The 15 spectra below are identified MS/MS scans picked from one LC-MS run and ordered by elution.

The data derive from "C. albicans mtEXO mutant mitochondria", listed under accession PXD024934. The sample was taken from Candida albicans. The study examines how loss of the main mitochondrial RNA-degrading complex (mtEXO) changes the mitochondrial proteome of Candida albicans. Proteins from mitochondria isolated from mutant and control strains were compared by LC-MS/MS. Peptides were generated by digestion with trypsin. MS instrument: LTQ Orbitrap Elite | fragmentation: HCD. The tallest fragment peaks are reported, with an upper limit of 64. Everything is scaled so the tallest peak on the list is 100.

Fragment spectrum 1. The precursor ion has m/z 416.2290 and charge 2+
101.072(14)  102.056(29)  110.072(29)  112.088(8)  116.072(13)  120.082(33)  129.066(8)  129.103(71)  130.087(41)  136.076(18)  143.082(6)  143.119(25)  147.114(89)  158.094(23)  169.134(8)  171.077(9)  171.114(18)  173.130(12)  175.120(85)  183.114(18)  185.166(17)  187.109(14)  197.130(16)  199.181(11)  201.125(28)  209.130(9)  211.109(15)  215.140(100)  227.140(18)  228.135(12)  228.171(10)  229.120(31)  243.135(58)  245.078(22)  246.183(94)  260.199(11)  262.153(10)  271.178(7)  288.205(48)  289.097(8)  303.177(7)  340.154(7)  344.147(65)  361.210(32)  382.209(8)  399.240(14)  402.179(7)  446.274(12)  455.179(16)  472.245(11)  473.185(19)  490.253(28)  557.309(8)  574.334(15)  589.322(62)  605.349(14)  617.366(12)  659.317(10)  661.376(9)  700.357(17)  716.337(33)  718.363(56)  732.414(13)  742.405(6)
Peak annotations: 147.114 = y1 +K, 246.183 = y2 +V, 361.210 = y3 +D, 490.253 = y4 +E, 589.322 = y5 +V, 718.363 = y6 +E, 243.135 = b2 +IE, 129.103 = y1-H2O, 130.087 = y1-NH3, 228.171 = y2-H2O, 472.245 = y4-H2O, 700.357 = y6-H2O, 215.140 = a2, 344.147 = int. VED, 102.056 = imm. E
Possible sequences:
#1 IEVEDVK, 0.99
Elemental formula: C36H62N8O14; Precursor mass error: +5.9 ppm

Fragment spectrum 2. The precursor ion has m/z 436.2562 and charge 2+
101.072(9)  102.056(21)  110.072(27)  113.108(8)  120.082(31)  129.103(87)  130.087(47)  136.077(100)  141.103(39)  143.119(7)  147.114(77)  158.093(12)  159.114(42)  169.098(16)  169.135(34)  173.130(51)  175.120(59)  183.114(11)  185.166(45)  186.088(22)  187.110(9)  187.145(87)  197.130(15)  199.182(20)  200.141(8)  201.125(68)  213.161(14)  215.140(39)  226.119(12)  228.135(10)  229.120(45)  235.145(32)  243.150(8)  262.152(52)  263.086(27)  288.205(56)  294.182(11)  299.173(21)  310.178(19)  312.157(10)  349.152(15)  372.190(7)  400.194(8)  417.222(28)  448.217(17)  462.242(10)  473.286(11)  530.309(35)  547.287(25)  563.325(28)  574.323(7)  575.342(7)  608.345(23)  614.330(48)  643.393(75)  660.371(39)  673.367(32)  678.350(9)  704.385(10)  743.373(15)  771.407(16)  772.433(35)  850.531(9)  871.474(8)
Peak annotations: 175.120 = y1 +R, 417.222 = y3 +NQ, 530.309 = y4 +L, 643.393 = y5 +L, 772.433 = y6 +E, 229.120 = b2 +VE, 158.093 = y1-NH3, 400.194 = y3-NH3, 201.125 = a2, 101.072 = imm. Q, 102.056 = imm. E
Possible sequences:
#1 VELLNQR, 0.99
Elemental formula: C37H66N12O12; Precursor mass error: +6.3 ppm

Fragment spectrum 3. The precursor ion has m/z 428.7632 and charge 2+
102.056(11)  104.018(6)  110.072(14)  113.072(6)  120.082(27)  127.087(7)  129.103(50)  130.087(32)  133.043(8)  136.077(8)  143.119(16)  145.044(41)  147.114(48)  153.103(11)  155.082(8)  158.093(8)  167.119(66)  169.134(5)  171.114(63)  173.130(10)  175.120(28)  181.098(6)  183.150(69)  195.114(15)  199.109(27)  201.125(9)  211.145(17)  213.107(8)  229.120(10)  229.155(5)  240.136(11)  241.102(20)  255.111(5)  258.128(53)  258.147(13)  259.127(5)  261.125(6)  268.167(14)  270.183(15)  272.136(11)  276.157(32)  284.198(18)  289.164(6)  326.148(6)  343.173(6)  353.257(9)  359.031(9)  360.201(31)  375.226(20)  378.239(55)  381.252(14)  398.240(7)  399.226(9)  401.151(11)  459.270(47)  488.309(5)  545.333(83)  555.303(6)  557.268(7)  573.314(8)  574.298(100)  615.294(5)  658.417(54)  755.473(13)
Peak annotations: 147.114 = y1 +K, 276.157 = y2 +E, 375.226 = y3 +V, 488.309 = y4 +L, 545.333 = y5 +G, 658.417 = y6 +I, 755.473 = y7 +P, 378.239 = y7 2+, 199.109 = b2 +TP, 129.103 = y1-H2O, 130.087 = y1-NH3, 258.147 = y2-H2O, 259.127 = y2-NH3, 181.098 = b2-H2O, 171.114 = a2, 284.198 = a3, 268.167 = int. PIG, 270.183 = int. GLV, 381.252 = int. PIGL, 399.226 = int. GLVE, 102.056 = imm. E
Possible sequences:
#1 TPIGLVEK, 0.99
Elemental formula: C39H69N9O12; Precursor mass error: +6.2 ppm

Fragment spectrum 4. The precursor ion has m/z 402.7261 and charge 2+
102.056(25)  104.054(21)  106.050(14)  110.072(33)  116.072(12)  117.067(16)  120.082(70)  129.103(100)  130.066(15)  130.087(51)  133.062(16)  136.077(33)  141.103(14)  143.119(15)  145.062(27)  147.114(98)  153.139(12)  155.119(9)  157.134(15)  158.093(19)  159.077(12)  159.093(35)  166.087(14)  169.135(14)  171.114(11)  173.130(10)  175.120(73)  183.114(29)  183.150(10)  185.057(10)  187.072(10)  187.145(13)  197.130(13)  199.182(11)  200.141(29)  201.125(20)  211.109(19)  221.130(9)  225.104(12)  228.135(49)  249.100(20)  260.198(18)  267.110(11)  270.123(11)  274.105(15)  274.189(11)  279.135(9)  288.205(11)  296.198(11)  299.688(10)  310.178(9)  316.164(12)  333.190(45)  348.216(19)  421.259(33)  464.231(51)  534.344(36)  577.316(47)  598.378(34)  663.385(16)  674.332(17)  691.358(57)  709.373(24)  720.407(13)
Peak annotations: 175.120 = y1 +R, 333.190 = y3 +GT, 464.231 = y4 +M, 577.316 = y5 +L, 691.358 = y6 +N, 228.135 = b2 +IN, 158.093 = y1-NH3, 316.164 = y3-NH3, 674.332 = y6-NH3, 211.109 = b2-NH3, 200.141 = a2, 104.054 = imm. M
Possible sequences:
#1 INLMGTR, 0.99
Elemental formula: C33H61N11O10S; Precursor mass error: +6.6 ppm

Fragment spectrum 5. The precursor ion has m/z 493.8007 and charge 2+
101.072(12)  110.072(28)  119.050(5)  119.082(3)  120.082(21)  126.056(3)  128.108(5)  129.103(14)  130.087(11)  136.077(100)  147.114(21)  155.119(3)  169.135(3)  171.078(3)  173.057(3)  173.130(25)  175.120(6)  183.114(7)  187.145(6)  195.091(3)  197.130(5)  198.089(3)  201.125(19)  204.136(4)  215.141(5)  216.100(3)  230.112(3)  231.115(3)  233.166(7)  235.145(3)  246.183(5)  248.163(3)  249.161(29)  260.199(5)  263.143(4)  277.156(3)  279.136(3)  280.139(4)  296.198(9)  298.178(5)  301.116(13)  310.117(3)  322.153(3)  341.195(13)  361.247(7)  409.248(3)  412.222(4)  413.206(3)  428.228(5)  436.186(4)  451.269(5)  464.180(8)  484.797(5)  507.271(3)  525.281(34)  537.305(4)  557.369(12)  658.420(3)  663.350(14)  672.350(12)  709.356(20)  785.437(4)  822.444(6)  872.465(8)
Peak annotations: 147.114 = y1 +K, 260.199 = y2 +I, 361.247 = y3 +T, 557.369 = y5 +PV, 658.420 = y6 +T, 216.100 = b2 +QS, 129.103 = y1-H2O, 130.087 = y1-NH3, 198.089 = b2-H2O, 412.222 = b4-H2O, 413.206 = b4-NH3, 101.072 = a1, 484.797 = p-H2O 2+
Possible sequences:
#1 QSLTPVTIK, 0.90
Elemental formula: C44H79N11O14; Precursor mass error: +6.1 ppm
Likely co-fragmented peptide: LSLFPSHGK, 2+, precursor 493.28. Ions: 201.125 = b2, 204.136 = y2, 341.195 = y3, 428.228 = y4, 525.281 = y5, 672.350 = y6, 785.437 = y7, 872.465 = y8

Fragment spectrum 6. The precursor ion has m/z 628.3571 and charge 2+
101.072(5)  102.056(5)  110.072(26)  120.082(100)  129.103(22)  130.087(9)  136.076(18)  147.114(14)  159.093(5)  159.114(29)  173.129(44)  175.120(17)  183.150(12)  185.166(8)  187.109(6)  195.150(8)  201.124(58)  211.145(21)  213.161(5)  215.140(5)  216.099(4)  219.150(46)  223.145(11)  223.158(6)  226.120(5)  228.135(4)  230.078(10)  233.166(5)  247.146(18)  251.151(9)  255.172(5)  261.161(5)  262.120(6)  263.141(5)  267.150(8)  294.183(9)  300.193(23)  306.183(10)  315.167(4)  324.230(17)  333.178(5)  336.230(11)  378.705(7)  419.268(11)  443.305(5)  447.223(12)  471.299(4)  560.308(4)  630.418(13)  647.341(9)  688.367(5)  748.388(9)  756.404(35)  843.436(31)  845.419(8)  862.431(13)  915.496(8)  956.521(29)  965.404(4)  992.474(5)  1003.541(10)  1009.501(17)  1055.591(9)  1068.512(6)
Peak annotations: 175.120 = y1 +R, 756.404 = y6, 378.705 = y6 2+, 843.436 = y7 +S, 956.521 = y8 +L, 1055.591 = y9 +V, 201.124 = b2 +SL, 300.193 = b3 +V, 173.129 = a2, 101.072 = imm. Q, 102.056 = imm. E
Possible sequences:
#1 SLVLSPQNIER, 0.99
Elemental formula: C54H94N16O18; Precursor mass error: +5.1 ppm
Likely co-fragmented peptide: VFFNTSINGEK, 2+, precursor 628.32. Ions: 147.114 = y1, 247.146 = b2, 333.178 = y3, 447.223 = y4, 560.308 = y5, 647.341 = y6, 748.388 = y7, 862.431 = y8, 1009.501 = y9

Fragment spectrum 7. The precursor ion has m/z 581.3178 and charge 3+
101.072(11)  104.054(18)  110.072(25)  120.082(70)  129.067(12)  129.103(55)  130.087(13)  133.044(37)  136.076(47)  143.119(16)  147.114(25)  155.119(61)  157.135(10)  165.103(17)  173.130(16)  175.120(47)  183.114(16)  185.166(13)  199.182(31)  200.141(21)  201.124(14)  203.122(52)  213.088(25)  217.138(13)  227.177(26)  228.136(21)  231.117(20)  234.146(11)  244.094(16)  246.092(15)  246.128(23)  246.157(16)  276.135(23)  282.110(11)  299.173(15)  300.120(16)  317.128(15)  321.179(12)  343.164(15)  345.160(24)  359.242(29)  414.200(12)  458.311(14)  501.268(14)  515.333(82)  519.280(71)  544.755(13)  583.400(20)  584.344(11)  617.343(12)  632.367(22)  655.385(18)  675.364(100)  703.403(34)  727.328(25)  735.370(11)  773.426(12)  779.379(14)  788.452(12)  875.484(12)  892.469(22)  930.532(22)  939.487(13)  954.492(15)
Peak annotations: 175.120 = y1 +R, 246.157 = y2 +A, 359.242 = y3 +I, 458.311 = y4 +V, 515.333 = y5 +G, 675.364 = y6 +C(+57.02), 788.452 = y7 +L, 875.484 = y8 +S, 584.344 = b5, 655.385 = b6 +A, 954.492 = b9 +PDS, 282.110 = int. PDS-H2O, 299.173 = int. QVA, 300.120 = int. PDS, 317.128 = int. C(+57.02)GV, 343.164 = int. DQV, 414.200 = int. DQVA, 101.072 = imm. Q, 133.044 = imm. C(cam)
Possible sequences:
#1 IKDQVAPDSLC(+57.02)GVIAR, 0.99
Elemental formula: C74H128N22O24S; Precursor mass error: +7.1 ppm
Likely co-fragmented peptide: VMNLALPTSSK, 2+, precursor 580.82. Ions: 147.114 = y1, 231.117 = b2, 234.146 = y2, 321.179 = y3, 345.160 = b3, 519.280 = y5, 632.367 = y6, 703.403 = y7, 930.532 = y9

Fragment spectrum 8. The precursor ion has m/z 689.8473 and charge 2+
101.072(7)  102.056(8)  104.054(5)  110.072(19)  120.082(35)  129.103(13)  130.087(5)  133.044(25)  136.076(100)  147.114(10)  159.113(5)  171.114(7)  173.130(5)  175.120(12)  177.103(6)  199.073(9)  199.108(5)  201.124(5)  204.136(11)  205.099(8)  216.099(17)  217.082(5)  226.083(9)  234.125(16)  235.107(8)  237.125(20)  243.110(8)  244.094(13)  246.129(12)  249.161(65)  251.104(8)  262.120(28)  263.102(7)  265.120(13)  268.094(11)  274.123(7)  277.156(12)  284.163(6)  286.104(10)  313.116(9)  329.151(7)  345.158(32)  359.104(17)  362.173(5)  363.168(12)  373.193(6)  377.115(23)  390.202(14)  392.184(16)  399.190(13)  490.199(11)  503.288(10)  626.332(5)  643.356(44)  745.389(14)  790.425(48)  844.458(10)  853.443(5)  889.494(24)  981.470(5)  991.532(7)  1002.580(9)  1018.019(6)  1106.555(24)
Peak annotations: 175.120 = y1 +R, 643.356 = y7, 790.425 = y8 +F, 889.494 = y9 +V, 1002.580 = y10 +L, 217.082 = b2 +DT, 377.115 = b3 +C(+57.02), 490.199 = b4 +L, 626.332 = y7-NH3, 199.073 = b2-H2O, 359.104 = b3-H2O, 373.193 = int. C(+57.02)LV, 120.082 = imm. F, 133.044 = imm. C(cam)
Possible sequences:
#1 DTC(+57.02)LVFPGSGLGR, 0.99
Elemental formula: C59H95N17O19S; Precursor mass error: +6.5 ppm

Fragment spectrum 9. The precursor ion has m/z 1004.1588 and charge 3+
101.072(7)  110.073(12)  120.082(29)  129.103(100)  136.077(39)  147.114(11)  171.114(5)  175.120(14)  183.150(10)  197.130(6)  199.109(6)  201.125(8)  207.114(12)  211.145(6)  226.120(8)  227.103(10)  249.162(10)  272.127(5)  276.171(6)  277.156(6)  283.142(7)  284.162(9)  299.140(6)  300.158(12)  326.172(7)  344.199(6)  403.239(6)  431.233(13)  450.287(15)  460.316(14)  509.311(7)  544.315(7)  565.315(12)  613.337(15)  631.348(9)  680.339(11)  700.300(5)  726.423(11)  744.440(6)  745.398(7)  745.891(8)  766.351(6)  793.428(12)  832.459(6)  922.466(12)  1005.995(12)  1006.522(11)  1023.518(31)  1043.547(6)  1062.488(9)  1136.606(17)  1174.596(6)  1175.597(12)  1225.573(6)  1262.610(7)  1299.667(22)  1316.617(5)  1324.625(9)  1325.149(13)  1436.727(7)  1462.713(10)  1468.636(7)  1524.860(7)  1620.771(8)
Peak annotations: 175.120 = y1 +R, 450.287 = y3 +KF, 565.315 = y4 +D, 680.339 = y5 +D, 793.428 = y6 +I, 922.466 = y7 +E, 1023.518 = y8 +T, 1136.606 = y9 +L, 1299.667 = y10 +Y, 1462.713 = y11 +Y, 1620.771 = y13 +GT, 1324.625 = y23 2+, 1062.488 = b10, 1175.597 = b11 +L, 1262.610 = b12 +S, 766.351 = b15-NH3 2+, 207.114 = a2, 283.142 = int. PQG, 101.072 = imm. Q, 120.082 = imm. F, 136.077 = imm. Y
Possible sequences:
#1 SFKPQGSTDNLSQGTYYLTEIDDKFR, 0.99
Elemental formula: C133H200N34O46; Precursor mass error: +6.3 ppm

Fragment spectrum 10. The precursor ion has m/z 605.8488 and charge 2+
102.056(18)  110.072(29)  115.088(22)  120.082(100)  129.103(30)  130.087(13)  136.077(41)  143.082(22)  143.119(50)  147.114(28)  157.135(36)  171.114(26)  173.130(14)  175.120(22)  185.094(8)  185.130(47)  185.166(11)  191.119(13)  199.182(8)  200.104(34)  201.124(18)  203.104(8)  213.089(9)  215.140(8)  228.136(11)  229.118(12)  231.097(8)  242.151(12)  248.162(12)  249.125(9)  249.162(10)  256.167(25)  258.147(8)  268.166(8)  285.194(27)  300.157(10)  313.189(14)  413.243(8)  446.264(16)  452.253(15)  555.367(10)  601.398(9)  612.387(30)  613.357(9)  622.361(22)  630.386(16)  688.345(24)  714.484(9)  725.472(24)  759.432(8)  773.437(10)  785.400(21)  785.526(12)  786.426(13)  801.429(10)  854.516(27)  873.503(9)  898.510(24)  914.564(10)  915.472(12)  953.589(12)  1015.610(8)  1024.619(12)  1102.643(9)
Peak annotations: 147.114 = y1 +K, 248.162 = y2 +T, 452.253 = y4 +GF, 622.361 = y6 +GL, 898.510 = y8 +LY, 143.082 = b2 +AA, 200.104 = b3 +G, 313.189 = b4 +I, 129.103 = y1-H2O, 130.087 = y1-NH3, 115.088 = a2, 285.194 = a4, 228.136 = int. GLG, 242.151 = int. AGI, 120.082 = imm. F, 136.077 = imm. Y
Possible sequences:
#1 AAGILYGLGFTK, 0.99
Elemental formula: C58H91N13O15; Precursor mass error: +6.0 ppm

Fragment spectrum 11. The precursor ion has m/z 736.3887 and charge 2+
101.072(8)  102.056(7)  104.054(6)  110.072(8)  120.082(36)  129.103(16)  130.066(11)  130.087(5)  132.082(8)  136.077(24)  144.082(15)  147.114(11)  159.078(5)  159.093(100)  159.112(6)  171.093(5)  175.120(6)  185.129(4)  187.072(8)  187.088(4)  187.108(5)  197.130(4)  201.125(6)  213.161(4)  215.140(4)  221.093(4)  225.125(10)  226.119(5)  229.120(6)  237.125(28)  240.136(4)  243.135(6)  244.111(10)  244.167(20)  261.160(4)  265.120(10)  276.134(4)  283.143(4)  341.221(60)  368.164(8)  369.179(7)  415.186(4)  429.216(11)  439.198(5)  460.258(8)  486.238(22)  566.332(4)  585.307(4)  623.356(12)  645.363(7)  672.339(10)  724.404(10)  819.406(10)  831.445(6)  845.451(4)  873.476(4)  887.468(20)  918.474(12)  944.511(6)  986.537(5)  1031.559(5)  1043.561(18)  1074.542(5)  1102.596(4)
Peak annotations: 147.114 = y1 +K, 244.167 = y2 +P, 341.221 = y3 +P, 566.332 = y5 +PQ, 623.356 = y6 +G, 724.404 = y7 +T, 887.468 = y8 +Y, 986.537 = y9 +V, 1043.561 = y10 +G, 243.135 = b2 +(+42.01)-SL, 429.216 = b3 +W, 486.238 = b4 +G, 585.307 = b5 +V, 129.103 = y1-H2O, 130.087 = y1-NH3, 225.125 = b2-H2O, 102.056 = a1, 215.140 = a2, 159.078 = int. TG, 226.119 = int. PQ, 237.125 = int. YT-CO, 244.111 = int. WG, 265.120 = int. YT, 283.143 = int. GPQ, 101.072 = imm. Q, 136.077 = imm. Y, 159.093 = imm. W
Possible sequences:
#1 (+42.01)-SLWGVYTGPQPPK, 0.99
Elemental formula: C70H102N16O19; Precursor mass error: +8.2 ppm

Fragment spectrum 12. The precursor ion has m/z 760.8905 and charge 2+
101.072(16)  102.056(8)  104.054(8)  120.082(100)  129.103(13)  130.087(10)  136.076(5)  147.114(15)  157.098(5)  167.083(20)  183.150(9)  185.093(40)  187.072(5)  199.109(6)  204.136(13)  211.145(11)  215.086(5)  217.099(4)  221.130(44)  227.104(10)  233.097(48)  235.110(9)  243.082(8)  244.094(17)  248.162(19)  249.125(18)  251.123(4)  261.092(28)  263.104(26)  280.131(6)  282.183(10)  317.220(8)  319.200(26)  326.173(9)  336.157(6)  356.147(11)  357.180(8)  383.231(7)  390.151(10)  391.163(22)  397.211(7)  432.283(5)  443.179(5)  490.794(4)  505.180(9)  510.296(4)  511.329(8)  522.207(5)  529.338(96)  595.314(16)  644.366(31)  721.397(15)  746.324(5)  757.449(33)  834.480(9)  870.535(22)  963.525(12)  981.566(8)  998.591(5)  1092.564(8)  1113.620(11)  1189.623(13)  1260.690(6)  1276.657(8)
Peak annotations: 147.114 = y1 +K, 248.162 = y2 +T, 319.200 = y3 +A, 432.283 = y4 +L, 529.338 = y5 +P, 644.366 = y6 +D, 757.449 = y7 +I, 870.535 = y8 +L, 998.591 = y9 +Q, 1113.620 = y10 +D, 1260.690 = y11 +F, 261.092 = b2 +EM, 129.103 = y1-H2O, 130.087 = y1-NH3, 511.329 = y5-H2O, 981.566 = y9-NH3, 490.794 = y9-H2O 2+, 243.082 = b2-H2O, 390.151 = b3-H2O, 505.180 = b4-H2O, 746.324 = b6-H2O, 102.056 = a1, 233.097 = a2, 183.150 = int. PL-CO, 211.145 = int. PL, 235.110 = int. FD-CO, 244.094 = int. DQ, 263.104 = int. FD, 282.183 = int. PLA, 326.173 = int. IDP, 357.180 = int. DQL, 383.231 = int. PLAT, 391.163 = int. FDQ, 397.211 = int. DPLA, 522.207 = int. MFDQ, 101.072 = imm. Q, 104.054 = imm. M, 120.082 = imm. F
Possible sequences:
#1 EMFDQLIDPLATK, 0.99
Elemental formula: C68H109N15O22S; Precursor mass error: +4.7 ppm

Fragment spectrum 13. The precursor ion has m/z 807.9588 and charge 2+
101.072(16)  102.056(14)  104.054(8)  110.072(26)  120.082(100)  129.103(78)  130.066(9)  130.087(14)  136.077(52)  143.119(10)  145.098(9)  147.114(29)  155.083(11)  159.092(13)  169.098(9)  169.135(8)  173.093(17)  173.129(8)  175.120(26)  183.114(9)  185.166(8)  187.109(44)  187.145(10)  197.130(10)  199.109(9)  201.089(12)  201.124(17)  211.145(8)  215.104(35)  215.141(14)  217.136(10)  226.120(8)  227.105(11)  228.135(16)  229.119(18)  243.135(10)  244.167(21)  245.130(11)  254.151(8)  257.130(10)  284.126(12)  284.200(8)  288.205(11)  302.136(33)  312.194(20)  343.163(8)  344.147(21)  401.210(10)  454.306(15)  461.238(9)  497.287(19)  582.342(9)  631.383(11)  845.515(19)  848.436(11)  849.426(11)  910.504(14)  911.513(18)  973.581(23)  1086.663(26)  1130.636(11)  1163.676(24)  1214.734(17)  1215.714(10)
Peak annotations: 175.120 = y1 +R, 288.205 = y2 +L, 631.383 = y5 +LTE, 845.515 = y7 +TL, 973.581 = y8 +Q, 1086.663 = y9 +L, 1214.734 = y10 +Q, 187.109 = b2 +VS, 302.136 = b3 +D, 401.210 = b4 +V, 169.098 = b2-H2O, 284.126 = b3-H2O, 343.163 = int. DVQ, 101.072 = imm. Q, 102.056 = imm. E
Possible sequences:
#1 VSDVQLQTLLTELR, 0.99
Elemental formula: C70H123N19O24; Precursor mass error: +2.6 ppm

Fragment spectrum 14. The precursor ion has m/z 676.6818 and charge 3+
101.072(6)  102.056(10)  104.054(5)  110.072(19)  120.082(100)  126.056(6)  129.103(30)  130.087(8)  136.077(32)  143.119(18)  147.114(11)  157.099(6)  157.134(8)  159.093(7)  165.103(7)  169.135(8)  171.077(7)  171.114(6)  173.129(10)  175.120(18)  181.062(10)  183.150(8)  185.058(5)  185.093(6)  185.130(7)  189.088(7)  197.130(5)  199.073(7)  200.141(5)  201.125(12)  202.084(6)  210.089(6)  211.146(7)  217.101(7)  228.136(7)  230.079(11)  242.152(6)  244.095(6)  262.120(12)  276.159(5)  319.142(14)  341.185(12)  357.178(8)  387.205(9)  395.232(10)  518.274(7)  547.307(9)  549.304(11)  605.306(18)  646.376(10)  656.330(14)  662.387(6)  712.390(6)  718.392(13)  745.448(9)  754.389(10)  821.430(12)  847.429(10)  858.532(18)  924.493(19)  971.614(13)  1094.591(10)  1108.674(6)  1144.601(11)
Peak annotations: 175.120 = y1 +R, 547.307 = y4 +MLQ, 646.376 = y5 +V, 745.448 = y6 +V, 858.532 = y7 +L, 971.614 = y8 +L, 1108.674 = y9 +H, 712.390 = y12 2+ +DEA, 821.430 = y14 2+ +SM, 199.073 = b2-H2O, 102.056 = a1, 189.088 = a2, 101.072 = imm. Q, 104.054 = imm. M, 110.072 = imm. H
Possible sequences:
#1 ESGISMDEAHLLVVMLQR, 0.99
Elemental formula: C86H146N24O28S2; Precursor mass error: +2.8 ppm

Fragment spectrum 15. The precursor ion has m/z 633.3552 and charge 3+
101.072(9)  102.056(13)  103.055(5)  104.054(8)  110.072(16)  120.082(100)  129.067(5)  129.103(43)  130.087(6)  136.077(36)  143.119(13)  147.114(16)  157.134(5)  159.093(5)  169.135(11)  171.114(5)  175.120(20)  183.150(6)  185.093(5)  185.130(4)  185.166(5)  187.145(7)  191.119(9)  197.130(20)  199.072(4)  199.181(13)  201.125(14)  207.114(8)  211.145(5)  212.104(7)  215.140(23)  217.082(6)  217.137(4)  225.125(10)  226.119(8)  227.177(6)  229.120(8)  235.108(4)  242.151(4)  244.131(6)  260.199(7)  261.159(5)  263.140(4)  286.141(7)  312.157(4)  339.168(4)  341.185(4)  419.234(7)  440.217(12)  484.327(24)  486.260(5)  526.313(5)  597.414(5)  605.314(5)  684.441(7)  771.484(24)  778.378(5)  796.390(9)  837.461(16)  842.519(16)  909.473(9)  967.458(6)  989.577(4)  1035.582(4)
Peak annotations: 175.120 = y1 +R, 484.327 = y4 +PVL, 597.414 = y5 +L, 684.441 = y6 +S, 771.484 = y7 +S, 842.519 = y8 +A, 989.577 = y9 +F, 242.151 = b2 +QL, 796.390 = b7, 909.473 = b8 +L, 225.125 = b2-NH3, 339.168 = b3-H2O, 778.378 = b7-H2O, 101.072 = a1, 419.234 = int. LFAS, 440.217 = int. LDPN, 120.082 = imm. F
Possible sequences:
#1 QLDPNLDLFASSLPVLR, 0.99
Elemental formula: C86H140N22O26; Precursor mass error: +6.8 ppm